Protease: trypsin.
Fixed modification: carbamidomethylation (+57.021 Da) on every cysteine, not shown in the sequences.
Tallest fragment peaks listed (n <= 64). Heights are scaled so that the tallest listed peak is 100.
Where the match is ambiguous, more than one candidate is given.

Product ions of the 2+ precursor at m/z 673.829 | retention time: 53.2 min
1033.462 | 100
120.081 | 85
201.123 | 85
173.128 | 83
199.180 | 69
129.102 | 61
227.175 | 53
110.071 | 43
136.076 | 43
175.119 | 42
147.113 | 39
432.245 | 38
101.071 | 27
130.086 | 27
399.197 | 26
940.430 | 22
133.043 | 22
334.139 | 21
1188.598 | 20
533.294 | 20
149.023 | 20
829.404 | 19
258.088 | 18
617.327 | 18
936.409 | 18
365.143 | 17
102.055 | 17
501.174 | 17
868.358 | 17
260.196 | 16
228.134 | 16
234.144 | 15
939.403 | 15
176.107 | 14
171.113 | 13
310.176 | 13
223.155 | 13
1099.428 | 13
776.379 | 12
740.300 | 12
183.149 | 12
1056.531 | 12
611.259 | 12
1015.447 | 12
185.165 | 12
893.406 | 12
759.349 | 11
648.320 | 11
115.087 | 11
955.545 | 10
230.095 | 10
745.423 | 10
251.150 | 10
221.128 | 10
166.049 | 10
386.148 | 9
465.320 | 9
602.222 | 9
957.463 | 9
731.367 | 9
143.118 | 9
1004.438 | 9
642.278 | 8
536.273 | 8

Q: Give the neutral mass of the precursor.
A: Evaluating 2 × (m/z − 1.00728) gives 1345.643 Da.

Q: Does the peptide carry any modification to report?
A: No modification to report.

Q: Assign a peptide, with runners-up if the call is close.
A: SLLPCQDTPTSK 0.90

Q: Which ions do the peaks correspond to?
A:
y9: 1033.46
b2: 201.12
a2: 173.13
y1-18: 129.10
y1: 147.11
y4: 432.25
immonium Q: 101.07
y1-17: 130.09
immonium C(cam): 133.04
y5: 533.29
y8: 936.41
PCQD internal: 501.17
y2: 234.14
y7: 776.38
y9-18: 1015.45
y7-17: 759.35
y6: 648.32
PCQ internal: 386.15
PCQDT internal: 602.22

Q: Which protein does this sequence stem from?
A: Leukotriene A4 hydrolase (M01 family) (G4M023), residues 142 to 153.

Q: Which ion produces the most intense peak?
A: The m/z 1033.462 peak is y9, meaning the last 9 residues (PCQDTPTSK), charge 1+.

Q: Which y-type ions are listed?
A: y1, y2, y4, y5, y6, y7, y8 and y9.

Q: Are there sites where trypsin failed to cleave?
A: No, none.